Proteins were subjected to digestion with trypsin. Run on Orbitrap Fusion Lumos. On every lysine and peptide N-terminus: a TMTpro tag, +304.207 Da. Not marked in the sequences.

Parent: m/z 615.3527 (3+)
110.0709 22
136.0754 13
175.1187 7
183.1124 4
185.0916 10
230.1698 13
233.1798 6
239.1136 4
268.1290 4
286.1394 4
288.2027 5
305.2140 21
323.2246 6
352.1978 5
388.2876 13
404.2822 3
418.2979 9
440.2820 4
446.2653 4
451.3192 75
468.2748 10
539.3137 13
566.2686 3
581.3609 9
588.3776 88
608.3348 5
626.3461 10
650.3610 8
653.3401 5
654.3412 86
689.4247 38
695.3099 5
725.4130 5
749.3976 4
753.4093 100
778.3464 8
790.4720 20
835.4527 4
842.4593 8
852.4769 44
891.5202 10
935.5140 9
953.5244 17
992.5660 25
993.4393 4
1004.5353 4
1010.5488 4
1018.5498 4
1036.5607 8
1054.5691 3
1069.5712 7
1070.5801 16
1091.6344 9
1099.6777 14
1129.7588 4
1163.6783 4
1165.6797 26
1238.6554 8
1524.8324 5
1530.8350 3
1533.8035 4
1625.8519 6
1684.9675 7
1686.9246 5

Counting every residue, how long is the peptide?
The peptide is 11 residues long.

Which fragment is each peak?
* 110.0709 = immonium H
* 136.0754 = immonium Y
* 239.1136 = internal TH
* 286.1394 = internal ADV
* 305.2140 = whole tag
* 440.2820 = a1
* 446.2653 = y5^2
* 451.3192 = y1
* 468.2748 = b1
* 539.3137 = b2
* 588.3776 = y2
* 626.3461 = a3
* 654.3412 = b3
* 689.4247 = y3
* 725.4130 = a4
* 753.4093 = b4
* 790.4720 = y4
* 852.4769 = b5
* 891.5202 = y5
* 935.5140 = b6-H2O
* 953.5244 = b6
* 992.5660 = y6
* 1036.5607 = b7-H2O
* 1054.5691 = b7
* 1091.6344 = y7
* 1238.6554 = b9-H2O

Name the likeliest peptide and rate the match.
- YADVVTTTTHK [0.99]

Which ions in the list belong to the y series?
y1, y2, y3, y4, y5, y6 and y7.